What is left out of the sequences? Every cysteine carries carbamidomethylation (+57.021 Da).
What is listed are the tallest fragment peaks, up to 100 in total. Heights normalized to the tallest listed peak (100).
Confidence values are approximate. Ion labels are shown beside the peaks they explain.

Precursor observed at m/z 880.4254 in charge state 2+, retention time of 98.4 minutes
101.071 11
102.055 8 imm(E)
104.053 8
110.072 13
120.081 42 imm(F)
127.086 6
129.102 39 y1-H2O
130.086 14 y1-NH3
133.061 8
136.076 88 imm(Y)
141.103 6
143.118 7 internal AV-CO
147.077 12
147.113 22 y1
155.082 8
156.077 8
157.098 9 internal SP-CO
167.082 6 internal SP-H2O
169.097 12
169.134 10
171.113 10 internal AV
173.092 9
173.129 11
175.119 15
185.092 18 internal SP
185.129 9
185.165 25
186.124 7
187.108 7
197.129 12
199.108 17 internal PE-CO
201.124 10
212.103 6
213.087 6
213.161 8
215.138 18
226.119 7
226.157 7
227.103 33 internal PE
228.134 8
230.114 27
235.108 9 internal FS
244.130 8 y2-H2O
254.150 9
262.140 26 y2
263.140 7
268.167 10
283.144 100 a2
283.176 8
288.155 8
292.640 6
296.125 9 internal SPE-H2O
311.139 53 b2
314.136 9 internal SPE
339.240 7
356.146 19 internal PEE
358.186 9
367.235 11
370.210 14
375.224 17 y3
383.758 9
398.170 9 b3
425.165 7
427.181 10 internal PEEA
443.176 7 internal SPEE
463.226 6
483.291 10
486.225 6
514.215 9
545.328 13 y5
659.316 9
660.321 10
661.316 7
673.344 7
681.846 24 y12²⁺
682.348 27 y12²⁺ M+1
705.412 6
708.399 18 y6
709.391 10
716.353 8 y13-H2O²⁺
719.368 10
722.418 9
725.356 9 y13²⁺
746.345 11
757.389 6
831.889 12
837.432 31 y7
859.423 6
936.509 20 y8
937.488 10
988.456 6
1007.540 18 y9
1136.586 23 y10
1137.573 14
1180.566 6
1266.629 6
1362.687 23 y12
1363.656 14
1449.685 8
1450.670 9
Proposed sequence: YFSPEEAVEYGIIDK, 0.99
Mods: none
Theoretical neutral mass: 1758.8352 Da
Precursor error: +0.6 ppm
Bond coverage: 11 of 14
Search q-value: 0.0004

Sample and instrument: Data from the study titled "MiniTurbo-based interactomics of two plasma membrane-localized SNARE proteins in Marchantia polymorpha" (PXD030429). The material is from Marchantia polymorpha. The study sets up miniTurbo-based proximity biotin labelling in the liverwort Marchantia polymorpha, using the plasma membrane SNARE proteins MpSYP12A and MpSYP13B as baits. Streptavidin pulldowns are compared with a Myc co-immunoprecipitation approach to identify candidate interactors of each SNARE. Protease for the digest: trypsin. The instrument was Q Exactive, and the fragmentation method was HCD.